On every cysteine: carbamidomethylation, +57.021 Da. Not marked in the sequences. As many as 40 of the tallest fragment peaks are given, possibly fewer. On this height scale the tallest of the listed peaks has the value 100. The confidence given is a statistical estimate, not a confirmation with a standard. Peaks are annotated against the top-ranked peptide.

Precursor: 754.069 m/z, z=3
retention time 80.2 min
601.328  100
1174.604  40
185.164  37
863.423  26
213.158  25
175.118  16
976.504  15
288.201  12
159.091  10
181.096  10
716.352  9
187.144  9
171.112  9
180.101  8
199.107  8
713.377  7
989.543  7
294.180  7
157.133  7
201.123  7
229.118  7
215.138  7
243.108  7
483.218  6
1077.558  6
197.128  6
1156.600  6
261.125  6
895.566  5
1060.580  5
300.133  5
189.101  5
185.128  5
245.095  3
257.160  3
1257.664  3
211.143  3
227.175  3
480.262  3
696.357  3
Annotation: y1 +R 175.118, y2 +L 288.201, y5 +PSE 601.328, y6 +D 716.352, y7 +F 863.423, y8 +I 976.504, y9 +T 1077.558, y10 +P 1174.604, b2 +LV 213.158, b7 713.377, y10-H2O 1156.600, b7-NH3 696.357, a2 185.164, int(PT-CO) 171.112, int(PT-H2O) 181.096, int(TI-CO) 187.144, int(TI-H2O) 197.128, int(PT) 199.107, int(LD-CO) 201.123, int(TI) 215.138, int(IL) 227.175, int(LD) 229.118, int(M(+15.99)P) 245.095, int(LM(+15.99)) 261.125
Candidate: LVLDGNTILM(+15.99)PTIFDPSELR, 99%
Modifications: oxidation on M10 | Molecular formula: C101H166N24O32S | Matched intensity: 81% | Source protein: Acetyl-coa carboxylase (ACC1, B7G7S4) | Residues: 713-732 | Precursor neutral mass: 2259.185 Da | Order not fixed by the main ion series: L1-V2, L3-T7, I8-M10, P16-E18

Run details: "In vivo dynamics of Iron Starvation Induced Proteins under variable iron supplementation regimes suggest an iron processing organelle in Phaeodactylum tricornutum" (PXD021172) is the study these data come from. Species of origin: Phaeodactylum tricornutum. Conditions of this sample: material: cells. Digestion of the proteins employed trypsin. Data acquired on Q Exactive Plus.